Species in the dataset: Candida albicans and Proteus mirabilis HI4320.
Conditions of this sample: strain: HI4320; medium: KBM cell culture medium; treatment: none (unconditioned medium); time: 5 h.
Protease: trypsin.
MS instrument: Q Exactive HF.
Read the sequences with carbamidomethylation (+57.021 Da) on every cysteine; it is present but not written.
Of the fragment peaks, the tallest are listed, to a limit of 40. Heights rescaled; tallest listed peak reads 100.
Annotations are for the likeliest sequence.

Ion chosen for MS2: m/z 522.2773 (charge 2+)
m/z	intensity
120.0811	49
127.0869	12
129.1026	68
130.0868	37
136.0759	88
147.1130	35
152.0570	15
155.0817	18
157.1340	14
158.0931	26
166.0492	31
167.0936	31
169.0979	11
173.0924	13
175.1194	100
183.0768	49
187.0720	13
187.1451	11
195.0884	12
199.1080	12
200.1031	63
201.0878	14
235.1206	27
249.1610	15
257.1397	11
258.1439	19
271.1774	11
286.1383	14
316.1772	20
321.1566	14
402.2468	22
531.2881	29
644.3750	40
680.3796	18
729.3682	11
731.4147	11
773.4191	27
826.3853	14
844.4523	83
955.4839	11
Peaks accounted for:
158.0931  y1-17
173.0924  AE-28 internal
175.1194  y1
183.0768  b2-17
200.1031  b2
201.0878  AE internal
257.1397  y4-18^2
271.1774  y2-17
402.2468  y3
531.2881  y4
644.3750  y5
773.4191  y6
844.4523  y7
955.4839  y8-17
Putative IDs:
#1 AQAEIENIR: 0.99
Modifications: none; Molecular formula: C43H74N14O16; Theoretical neutral mass: 1042.5407 Da; Protein: Protein GrpE (grpE, B4F059); Location: 74-82; Observed mass: 1042.540 Da